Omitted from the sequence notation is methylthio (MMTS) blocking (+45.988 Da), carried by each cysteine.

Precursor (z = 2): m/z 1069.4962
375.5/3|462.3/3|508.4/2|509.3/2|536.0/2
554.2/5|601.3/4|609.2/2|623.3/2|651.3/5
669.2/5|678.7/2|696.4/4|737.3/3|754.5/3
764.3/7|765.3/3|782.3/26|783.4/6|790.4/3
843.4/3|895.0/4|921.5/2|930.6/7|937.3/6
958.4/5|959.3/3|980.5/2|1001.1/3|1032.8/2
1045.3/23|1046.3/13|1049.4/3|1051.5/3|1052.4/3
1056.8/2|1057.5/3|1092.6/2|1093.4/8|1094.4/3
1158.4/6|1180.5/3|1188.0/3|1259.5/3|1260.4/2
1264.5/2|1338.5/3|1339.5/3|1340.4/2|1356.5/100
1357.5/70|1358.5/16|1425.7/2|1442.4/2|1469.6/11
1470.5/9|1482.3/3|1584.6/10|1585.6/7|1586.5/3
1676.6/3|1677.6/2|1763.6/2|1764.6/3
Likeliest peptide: DYAGFDLPTLSDFSFSPMK, probability 0.99
PTMs: none
Chemical formula: C99H140N20O31S
Calculated monoisotopic mass: 2136.9714 Da
Error: +3.0 ppm
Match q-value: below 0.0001
Neutral mass: 2136.978 Da
Order not fixed by the main ion series: D1-Y2, G4-F5, S16-K19
Assigned peaks: 462.3 (y4); 536.0 (b5-H2O); 554.2 (b5); 609.2 (y5); 651.3 (b6-H2O); 669.2 (b6); 696.4 (y6); 764.3 (b7-H2O); 765.3 (b7-H2O iso1); 782.3 (b7); 783.4 (b7 iso1); 843.4 (y7); 895.0 (y16 2+); 930.6 (y17 2+); 958.4 (y8); 959.3 (y8 iso1); 980.5 (b9); 1045.3 (y9); 1046.3 (y9 iso1); 1093.4 (b10); 1094.4 (b10 iso1); 1158.4 (y10); 1180.5 (b11); 1259.5 (y11); 1260.4 (y11 iso1); 1338.5 (y12-H2O); 1356.5 (y12); 1357.5 (y12 iso1); 1469.6 (y13); 1470.5 (y13 iso1); 1584.6 (y14); 1585.6 (y14 iso1); 1676.6 (b15); 1677.6 (b15 iso1)

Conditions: Source species: Bemisia tabaci. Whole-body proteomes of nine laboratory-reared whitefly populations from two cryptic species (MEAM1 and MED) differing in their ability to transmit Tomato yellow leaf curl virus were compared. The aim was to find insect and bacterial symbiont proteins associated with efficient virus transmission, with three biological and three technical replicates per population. Sample conditions: material: whole adult insects; medium: cotton seedlings. Enzymatic digestion was performed using trypsin. The spectra were recorded on LTQ Orbitrap Velos. The fragment scans are low resolution (about ±0.5 m/z).